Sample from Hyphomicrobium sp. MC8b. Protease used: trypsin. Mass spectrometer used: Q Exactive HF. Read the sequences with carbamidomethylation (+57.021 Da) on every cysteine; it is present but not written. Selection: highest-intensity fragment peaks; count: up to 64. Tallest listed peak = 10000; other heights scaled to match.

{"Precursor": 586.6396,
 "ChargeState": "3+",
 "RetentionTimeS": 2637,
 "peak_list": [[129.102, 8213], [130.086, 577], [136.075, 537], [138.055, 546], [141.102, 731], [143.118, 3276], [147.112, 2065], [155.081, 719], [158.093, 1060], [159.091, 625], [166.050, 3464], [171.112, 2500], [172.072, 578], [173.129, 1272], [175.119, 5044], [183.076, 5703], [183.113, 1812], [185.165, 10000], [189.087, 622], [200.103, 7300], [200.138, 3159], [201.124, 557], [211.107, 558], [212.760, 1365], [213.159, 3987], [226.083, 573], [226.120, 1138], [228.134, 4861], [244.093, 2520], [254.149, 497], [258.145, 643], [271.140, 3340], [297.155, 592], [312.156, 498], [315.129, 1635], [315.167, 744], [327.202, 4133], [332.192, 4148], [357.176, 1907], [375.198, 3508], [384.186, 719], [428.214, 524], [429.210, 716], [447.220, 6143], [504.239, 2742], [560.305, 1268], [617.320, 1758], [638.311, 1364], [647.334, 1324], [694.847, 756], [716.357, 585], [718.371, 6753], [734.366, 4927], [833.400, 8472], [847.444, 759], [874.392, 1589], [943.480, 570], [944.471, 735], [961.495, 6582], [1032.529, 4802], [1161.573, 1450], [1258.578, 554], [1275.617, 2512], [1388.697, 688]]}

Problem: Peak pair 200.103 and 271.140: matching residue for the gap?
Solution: A gap of 71.037 fits alanine (A), residue mass 71.037.

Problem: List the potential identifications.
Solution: AQAVLNEAKDTIEAER - 99%

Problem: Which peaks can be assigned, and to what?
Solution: 185.165 -> VL-CO internal | 833.400 -> y7 | 200.103 -> b2 | 718.371 -> y6 | 961.495 -> y8 | 183.076 -> b2-NH3 | 175.119 -> y1 | 228.134 -> LN internal | 1032.529 -> y9 | 327.202 -> VLN internal | 213.159 -> VL internal | 375.198 -> y3 | 271.140 -> b3 | 143.118 -> AV-CO internal | 200.138 -> AK internal | 504.239 -> y4 | 244.093 -> NE internal | 1275.617 -> y11 | 171.112 -> AV internal | 357.176 -> LNE internal | 617.320 -> y5 | 315.129 -> NEA internal | 1161.573 -> y10 | 638.311 -> y11²⁺ | 158.093 -> y1-NH3 | 694.847 -> y12²⁺ | 315.167 -> AKD internal | 944.471 -> y8-NH3 | 1388.697 -> y12 | 226.083 -> NE-H2O internal | 943.480 -> y8-H2O | 1258.578 -> y11-NH3 | 428.214 -> LNEA internal

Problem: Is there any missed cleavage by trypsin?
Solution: The enzyme failed to cut after K9, giving a count of 1.

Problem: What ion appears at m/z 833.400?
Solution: m/z 833.400 represents y7, namely the last 7 residues (DTIEAER), charge 1+.